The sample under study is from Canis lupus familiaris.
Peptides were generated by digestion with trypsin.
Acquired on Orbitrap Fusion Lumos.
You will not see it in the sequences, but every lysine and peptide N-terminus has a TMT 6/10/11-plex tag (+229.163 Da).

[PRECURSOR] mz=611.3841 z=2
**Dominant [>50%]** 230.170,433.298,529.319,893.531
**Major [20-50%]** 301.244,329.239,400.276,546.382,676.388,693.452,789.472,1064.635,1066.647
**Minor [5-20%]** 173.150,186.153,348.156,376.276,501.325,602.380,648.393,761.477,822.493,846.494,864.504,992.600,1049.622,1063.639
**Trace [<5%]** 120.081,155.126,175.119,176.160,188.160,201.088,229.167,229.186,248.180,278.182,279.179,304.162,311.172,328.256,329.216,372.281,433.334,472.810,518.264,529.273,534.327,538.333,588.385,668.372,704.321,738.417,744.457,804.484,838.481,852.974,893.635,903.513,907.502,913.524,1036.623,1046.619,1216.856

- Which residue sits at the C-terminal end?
  Lysine, K.

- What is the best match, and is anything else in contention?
  1. VAEFIGK	0.99

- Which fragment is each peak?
  376.276 [y1]; 433.298 [y2]; 546.382 [y3]; 693.452 [y4]; 822.493 [y5]; 893.531 [y6]; 329.239 [b1]; 400.276 [b2]; 529.319 [b3]; 676.388 [b4]; 789.472 [b5]; 846.494 [b6]; 804.484 [y5-H2O]; 301.244 [a1]; 372.281 [a2]; 501.325 [a3]; 648.393 [a4]; 761.477 [a5]; 602.380 [precursor-H2O²⁺]; 201.088 [AE internal]; 348.156 [AEF internal]; 120.081 [immonium F]; 230.170 [cleaved tag]

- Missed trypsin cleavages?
  Missed cleavages: none.

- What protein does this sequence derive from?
  Sulfotransferase (SULT1C4, A0A8C0YZR2), residues 214 to 220.

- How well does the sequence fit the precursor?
  With a calculated m/z of 611.3840, the error comes to +0.2 ppm.

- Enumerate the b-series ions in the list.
  b1, b2, b3, b4, b5 and b6.